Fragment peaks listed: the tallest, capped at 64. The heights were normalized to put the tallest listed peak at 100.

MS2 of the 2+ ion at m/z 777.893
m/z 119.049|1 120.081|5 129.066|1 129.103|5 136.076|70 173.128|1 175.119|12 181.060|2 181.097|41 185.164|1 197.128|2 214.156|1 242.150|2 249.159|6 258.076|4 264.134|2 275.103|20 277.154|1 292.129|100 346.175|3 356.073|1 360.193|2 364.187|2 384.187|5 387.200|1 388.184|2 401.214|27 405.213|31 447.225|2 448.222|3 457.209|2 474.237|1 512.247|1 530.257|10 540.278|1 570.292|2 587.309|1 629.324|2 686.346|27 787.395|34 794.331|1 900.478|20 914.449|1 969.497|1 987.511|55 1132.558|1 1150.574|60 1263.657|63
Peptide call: YQLYSLTGVEPER (confidence 99%)
Mods: none
Calculated monoisotopic mass: 1553.7726 Da
Matched intensity: 87%
Cleavages seen: 10 of 12
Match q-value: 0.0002
Precursor neutral mass: 1553.771 Da
Peak annotations: 175.119 is y1, 401.214 is y3, 530.257 is y4, 629.324 is y5, 686.346 is y6, 787.395 is y7, 900.478 is y8, 987.511 is y9, 1150.574 is y10, 1263.657 is y11, 292.129 is b2, 405.213 is b3, 384.187 is y3-NH3, 512.247 is y4-H2O, 969.497 is y9-H2O, 1132.558 is y10-H2O, 275.103 is b2-NH3, 387.200 is b3-H2O, 388.184 is b3-NH3, 264.134 is a2, 214.156 is int. QL-CO, 242.150 is int. QL, 249.159 is int. LY-CO, 277.154 is int. LY, 346.175 is int. LYS-H2O, 364.187 is int. LYS, 136.076 is Y immonium

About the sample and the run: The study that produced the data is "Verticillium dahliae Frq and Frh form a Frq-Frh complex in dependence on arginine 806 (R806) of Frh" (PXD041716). The biological material was derived from Verticillium dahliae JR2. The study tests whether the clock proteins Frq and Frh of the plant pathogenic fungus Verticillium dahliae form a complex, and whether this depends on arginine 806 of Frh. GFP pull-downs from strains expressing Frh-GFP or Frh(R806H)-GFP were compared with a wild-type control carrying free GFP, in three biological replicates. The peptides come from proteins digested with trypsin. Acquisition instrument: Q Exactive HF. The software merged each recognised isotope cluster into one peak at charge 1.